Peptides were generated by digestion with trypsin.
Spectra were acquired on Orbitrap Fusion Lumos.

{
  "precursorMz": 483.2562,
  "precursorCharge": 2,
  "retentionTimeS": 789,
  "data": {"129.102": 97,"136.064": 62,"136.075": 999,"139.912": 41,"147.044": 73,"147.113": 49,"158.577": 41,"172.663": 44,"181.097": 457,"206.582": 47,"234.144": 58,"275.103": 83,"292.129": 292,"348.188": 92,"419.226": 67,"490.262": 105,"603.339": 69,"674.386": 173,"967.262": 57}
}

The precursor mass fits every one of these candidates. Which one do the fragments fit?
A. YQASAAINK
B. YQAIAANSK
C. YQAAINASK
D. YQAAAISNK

Answer: B (YQAIAANSK). The number of matched b and y ions is 4 for A, 8 for B, 6 for C and 5 for D.

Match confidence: 0.99
Peak labels: 129.102: y1-H2O, 136.075: imm. Y, 147.113: y1, 234.144: y2, 275.103: b2-NH3, 292.129: b2, 348.188: y3, 419.226: y4, 490.262: y5, 603.339: y6, 674.386: y7